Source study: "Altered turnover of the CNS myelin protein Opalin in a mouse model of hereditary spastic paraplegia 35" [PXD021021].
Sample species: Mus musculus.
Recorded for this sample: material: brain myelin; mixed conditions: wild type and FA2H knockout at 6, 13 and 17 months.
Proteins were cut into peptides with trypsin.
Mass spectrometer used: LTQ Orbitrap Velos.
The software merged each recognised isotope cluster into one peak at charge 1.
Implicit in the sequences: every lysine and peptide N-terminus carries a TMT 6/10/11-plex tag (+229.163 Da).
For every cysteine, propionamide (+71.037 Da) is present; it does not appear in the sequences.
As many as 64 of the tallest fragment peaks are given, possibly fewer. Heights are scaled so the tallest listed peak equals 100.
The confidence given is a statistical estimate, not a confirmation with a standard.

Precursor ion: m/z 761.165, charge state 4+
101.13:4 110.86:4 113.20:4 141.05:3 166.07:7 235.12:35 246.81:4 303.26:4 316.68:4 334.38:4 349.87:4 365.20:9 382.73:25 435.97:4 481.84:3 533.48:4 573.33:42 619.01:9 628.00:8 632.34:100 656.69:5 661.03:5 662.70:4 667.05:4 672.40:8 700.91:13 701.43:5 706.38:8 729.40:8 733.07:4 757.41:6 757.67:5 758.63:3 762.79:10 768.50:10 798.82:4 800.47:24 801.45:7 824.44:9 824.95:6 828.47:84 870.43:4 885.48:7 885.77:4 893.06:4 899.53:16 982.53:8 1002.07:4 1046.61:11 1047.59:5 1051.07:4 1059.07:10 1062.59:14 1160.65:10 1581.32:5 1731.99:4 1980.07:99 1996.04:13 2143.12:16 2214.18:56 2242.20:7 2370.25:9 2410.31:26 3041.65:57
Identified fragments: 1062.59 (y8), 628.00 (y16+++), 1996.04 (y17), 2143.12 (y18), 899.53 (b6), 1046.61 (b7), 1160.65 (b8), 1980.07 (b16), 3041.65 (precursor)
Sequences that fit:
#1 QEIVSLFNAFGRISTSVRELENFR: 60%
Observed mass: 3040.631 Da